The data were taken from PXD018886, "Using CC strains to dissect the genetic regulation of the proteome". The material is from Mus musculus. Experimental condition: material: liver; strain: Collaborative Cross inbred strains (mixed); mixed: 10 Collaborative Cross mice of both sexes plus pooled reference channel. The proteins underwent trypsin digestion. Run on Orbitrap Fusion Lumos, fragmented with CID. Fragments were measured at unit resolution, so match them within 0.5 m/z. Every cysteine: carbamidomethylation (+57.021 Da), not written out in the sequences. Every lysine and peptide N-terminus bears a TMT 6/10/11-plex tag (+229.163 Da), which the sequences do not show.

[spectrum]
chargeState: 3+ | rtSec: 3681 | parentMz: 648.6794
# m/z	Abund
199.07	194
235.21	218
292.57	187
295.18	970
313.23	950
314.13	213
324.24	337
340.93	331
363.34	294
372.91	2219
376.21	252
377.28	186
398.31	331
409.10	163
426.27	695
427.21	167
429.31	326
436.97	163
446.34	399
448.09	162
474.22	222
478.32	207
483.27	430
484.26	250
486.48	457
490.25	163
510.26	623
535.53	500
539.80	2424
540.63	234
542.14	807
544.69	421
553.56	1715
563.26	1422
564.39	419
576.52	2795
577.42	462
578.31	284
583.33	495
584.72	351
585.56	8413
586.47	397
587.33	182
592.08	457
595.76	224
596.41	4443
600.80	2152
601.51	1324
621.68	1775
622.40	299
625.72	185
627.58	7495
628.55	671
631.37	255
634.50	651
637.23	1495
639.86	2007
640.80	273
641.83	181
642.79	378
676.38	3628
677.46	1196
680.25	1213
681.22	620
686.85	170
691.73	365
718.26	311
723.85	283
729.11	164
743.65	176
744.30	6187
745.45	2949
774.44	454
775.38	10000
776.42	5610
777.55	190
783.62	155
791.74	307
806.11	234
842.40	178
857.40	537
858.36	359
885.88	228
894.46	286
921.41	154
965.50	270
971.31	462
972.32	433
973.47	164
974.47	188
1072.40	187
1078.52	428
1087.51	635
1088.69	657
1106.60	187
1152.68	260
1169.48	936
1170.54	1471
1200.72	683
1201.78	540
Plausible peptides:
* FADIVPTNLPHM(+15.99)TSR (0.99)
Modified residues: oxidation on M12
Formula: C83[13C]4H139N22[15N]O25S
Calculated mass: 1943.0138 Da
Matched intensity: 49%
Bond coverage: 6 of 14
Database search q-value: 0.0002
Protein: Cytochrome P450 2D26 (Cyp2d26, Q8CIM7)
Position in protein: 369-383
Observed mass: 1943.016 Da
Residues the ladder does not order: F1-D3, P6-N8, P10-H11, M12-R15
Assignments:
372.91 y6++
429.31 y7++
510.26 y4
563.26 b3
564.39 b3 isotope
585.56 y10++
600.80 b9++
676.38 b4
677.46 b4 isotope
744.30 y6
745.45 y6 isotope
775.38 b5
776.42 b5 isotope
857.40 y7
858.36 y7 isotope
1087.51 b8
1169.48 y10
1200.72 b9
1201.78 b9 isotope